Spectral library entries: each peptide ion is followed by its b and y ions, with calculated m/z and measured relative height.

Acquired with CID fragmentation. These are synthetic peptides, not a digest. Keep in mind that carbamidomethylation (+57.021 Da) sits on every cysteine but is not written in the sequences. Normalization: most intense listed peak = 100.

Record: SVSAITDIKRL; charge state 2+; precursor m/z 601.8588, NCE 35
187.108 6 b2
274.140 3 b3
288.203 11 y2
322.708 3 y5²⁺
345.177 10 b4
373.232 4 y6²⁺
416.298 12 y3
429.774 13 y7²⁺
458.261 12 b5
465.293 10 y8²⁺
508.809 100 y9²⁺
529.382 19 y4
536.311 39 b10²⁺
558.343 5 y10²⁺
559.309 5 b6
644.409 19 y5
674.336 6 b7
745.457 71 y6
787.420 2 b8
858.541 25 y7
915.515 2 b9
929.578 7 y8
1016.610 22 y9

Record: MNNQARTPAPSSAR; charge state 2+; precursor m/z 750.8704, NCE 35
246.156 7 y2
333.188 4 y3
343.185 9 y7²⁺
360.134 5 b3
420.220 4 y4
457.219 9 b8²⁺
471.759 2 y9²⁺
488.192 5 b4
492.738 4 b9²⁺
507.278 7 y10²⁺
517.273 39 y5
541.264 5 b10²⁺
559.229 4 b5
571.307 11 y11²⁺
584.780 2 b11²⁺
588.310 5 y6
628.329 12 y12²⁺
685.363 100 y7
715.330 36 b6
786.410 55 y8
816.378 25 b7
984.468 62 b9
1081.521 4 b10
1168.553 7 b11
1255.585 5 b12
1326.622 25 b13

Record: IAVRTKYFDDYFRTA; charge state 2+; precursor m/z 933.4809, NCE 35
440.298 5 b4
494.272 2 y4
541.346 2 b5
657.336 96 y5
669.441 5 b6
713.836 1 y11²⁺
772.362 71 y6
791.886 1 y12²⁺
832.504 5 b7
838.433 27 b13²⁺
841.420 3 y13²⁺
876.939 2 y14²⁺
887.389 5 y7
888.957 7 b14²⁺
979.572 5 b8
1034.458 7 y8
1094.599 92 b9
1197.521 11 y9
1209.626 100 b10
1325.616 6 y10
1372.690 3 b11
1426.664 10 y11
1519.758 2 b12

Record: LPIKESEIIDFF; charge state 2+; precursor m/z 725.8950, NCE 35
313.155 34 y2
324.228 5 b3
428.182 12 y3
452.323 4 b4
455.766 5 b8²⁺
512.308 5 b9²⁺
541.266 14 y4
564.285 4 y9²⁺
569.821 93 b10²⁺
581.366 4 b5
620.827 13 y10²⁺
643.356 98 b11²⁺
654.350 7 y5
668.398 7 b6
669.353 22 y11²⁺
783.392 2 y6
797.440 20 b7
870.424 1 y7
910.524 62 b8
999.467 2 y8
1023.608 100 b9
1127.562 7 y9
1138.635 63 b10
1240.646 3 y10
1285.704 6 b11

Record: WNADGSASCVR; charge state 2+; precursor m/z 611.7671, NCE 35
175.119 3 y1
274.187 6 y2
301.130 34 b2
372.167 18 b3
434.218 16 y3
461.706 4 y9²⁺
487.194 19 b4
518.727 1 y10²⁺
521.250 40 y4
544.215 4 b5
592.287 46 y5
631.247 3 b6
679.319 18 y6
702.284 5 b7
736.341 54 y7
789.316 3 b8
851.368 54 y8
922.405 100 y9
949.347 2 b9
1036.448 7 y10
1048.415 5 b10

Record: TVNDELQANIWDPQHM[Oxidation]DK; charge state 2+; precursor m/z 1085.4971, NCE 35
409.175 4 y3
546.234 6 y4
672.320 4 b6
771.345 100 y6
800.378 8 b7
806.383 3 y13²⁺
871.416 17 b8
881.413 3 b15²⁺
886.372 21 y7
928.418 4 y15²⁺
954.931 1 b16²⁺
985.458 26 b9
1012.444 4 b17²⁺
1072.452 21 y8
1098.543 21 b10
1185.536 14 y9
1284.622 10 b11
1299.579 22 y10
1370.616 21 y11
1399.649 27 b12
1498.674 8 y12
1611.758 5 y13
1624.760 1 b14
1761.819 4 b15

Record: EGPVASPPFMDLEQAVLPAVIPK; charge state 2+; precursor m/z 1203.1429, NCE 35
357.250 2 y3
454.230 2 b5
541.262 5 b6
624.408 25 y6
737.492 14 y7
836.560 6 y8
882.436 2 b9
884.489 1 y16²⁺
907.598 5 y9
933.016 100 y17²⁺
976.532 12 y18²⁺
1012.050 2 y19²⁺
1013.476 4 b10
1035.656 6 y10
1110.111 12 y21²⁺
1128.503 7 b11
1138.622 2 y22²⁺
1164.699 4 y11
1241.587 9 b12
1277.783 6 y12
1370.630 2 b13
1392.810 11 y13
1498.688 3 b14
1523.850 4 y14
1569.725 2 b15
1668.794 7 b16
1767.971 5 y16
1781.878 15 b17
1865.024 37 y17
1952.056 11 y18

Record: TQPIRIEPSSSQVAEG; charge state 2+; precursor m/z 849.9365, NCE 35
276.119 1 y3
375.187 2 y4
440.250 1 b4
590.278 3 y6
596.352 6 b5
598.817 3 b11²⁺
662.846 11 b12²⁺
677.310 3 y7
709.436 11 b6
712.381 49 b13²⁺
735.383 65 y14²⁺
747.899 33 b14²⁺
764.342 4 y8
799.413 2 y15²⁺
812.420 100 b15²⁺
838.478 53 b7
861.395 38 y9
935.531 2 b8
990.437 7 y10
1022.563 4 b9
1103.521 3 y11
1109.595 6 b10
1196.627 5 b11
1259.623 6 y12
1324.686 10 b12
1423.754 8 b13
1469.759 19 y14
1494.791 2 b14

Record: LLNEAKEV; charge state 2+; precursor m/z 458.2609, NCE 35
227.175 32 b2
247.129 3 y2
288.155 1 y5²⁺
341.218 8 b3
345.177 7 y6²⁺
375.224 5 y3
399.721 17 b7²⁺
401.719 4 y7²⁺
446.261 15 y4
470.261 5 b4
541.298 6 b5
575.304 10 y5
669.393 8 b6
689.346 100 y6
798.436 23 b7
802.430 5 y7

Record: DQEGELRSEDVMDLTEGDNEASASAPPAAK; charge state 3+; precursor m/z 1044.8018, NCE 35
386.240 4 y4
483.293 66 y5
554.330 12 y6
629.781 1 b11²⁺
641.362 16 y7
672.284 1 b6
695.301 3 b12²⁺
707.826 2 y15²⁺
712.399 12 y8
752.815 4 b13²⁺
758.350 2 y16²⁺
799.431 19 y9
809.357 5 b14²⁺
814.892 2 y17²⁺
828.385 3 b7
859.880 4 b15²⁺
870.468 19 y10
872.405 3 y18²⁺
915.417 9 b8
924.402 8 b16²⁺
937.925 4 y19²⁺
952.913 3 b17²⁺
987.460 1 y20²⁺
999.511 7 y11
1010.426 6 b18²⁺
1067.448 2 b19²⁺
1113.553 5 y12
1131.969 16 b20²⁺
1153.010 1 y23²⁺
1159.486 8 b10
1167.487 19 b21²⁺
1211.003 11 b22²⁺
1228.580 10 y13
1231.061 3 y24²⁺
1246.522 23 b23²⁺
1258.555 10 b11
1285.602 13 y14
1287.603 4 y25²⁺
1290.038 21 b24²⁺
1325.557 100 b25²⁺
1352.124 2 y26²⁺
1374.083 3 b26²⁺
1380.635 3 y27²⁺
1389.595 6 b12
1414.645 4 y15
1458.128 5 b28²⁺
1493.646 3 b29²⁺
1504.622 3 b13
1515.692 3 y16
1617.706 3 b14
1718.754 2 b15
1847.796 1 b16

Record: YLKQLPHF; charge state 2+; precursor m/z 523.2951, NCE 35
166.086 15 y1
257.145 2 y4²⁺
267.158 2 b4²⁺
277.155 26 b2
303.145 19 y2
323.700 2 b5²⁺
372.226 2 b6²⁺
385.221 56 y6²⁺
400.198 50 y3
405.250 10 b3
440.756 100 b7²⁺
441.763 24 y7²⁺
513.282 55 y4
533.308 11 b4
641.341 29 y5
646.392 24 b5
743.445 6 b6
769.436 69 y6
880.504 11 b7
882.520 5 y7

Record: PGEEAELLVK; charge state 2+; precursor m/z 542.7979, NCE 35
155.081 4 b2
246.181 20 y2
284.124 34 b3
336.718 2 y6²⁺
359.265 17 y3
413.167 44 b4
472.349 37 y4
484.204 13 b5
601.392 30 y5
613.246 19 b6
672.429 77 y6
726.330 26 b7
801.472 58 y7
839.415 46 b8
930.514 58 y8
938.483 32 b9
987.536 100 y9

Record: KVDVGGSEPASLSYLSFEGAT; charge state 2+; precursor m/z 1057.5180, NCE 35
377.167 3 y4
442.266 4 b4
499.287 3 b5
514.256 1 b11²⁺
524.235 5 y5
556.309 2 b6
570.798 1 b12²⁺
611.267 8 y6
643.341 6 b7
695.846 1 b14²⁺
724.351 9 y7
752.388 2 b15²⁺
772.384 57 b8
795.904 4 b16²⁺
869.436 10 b9
887.415 9 y8
933.960 23 b18²⁺
940.473 23 b10
962.470 24 b19²⁺
974.447 20 y9
997.989 100 b20²⁺
1027.505 19 b11
1087.531 3 y10
1140.589 47 b12
1174.563 7 y11
1227.622 22 b13
1245.600 2 y12
1342.652 43 y13
1390.685 25 b14
1471.695 4 y14
1503.769 51 b15
1558.727 1 y15
1590.801 17 b16
1615.749 2 y16
1672.770 6 y17
1737.869 12 b17
1771.839 2 y18
1866.912 5 b18
1886.865 1 y19
1923.933 1 b19

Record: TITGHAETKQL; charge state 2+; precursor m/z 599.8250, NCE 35
215.139 7 b2
260.160 11 y2
309.676 2 y5²⁺
316.187 4 b3
355.677 2 b7²⁺
388.255 7 y3
406.201 2 b8²⁺
413.725 9 y7²⁺
470.248 11 b9²⁺
489.303 31 y4
492.759 83 y9²⁺
510.267 12 b5
534.278 100 b10²⁺
581.304 94 b6
618.346 3 y5
689.383 14 y6
710.347 32 b7
811.394 18 b8
826.442 13 y7
883.463 10 y8
939.489 85 b9
984.511 29 y9
1067.548 1 b10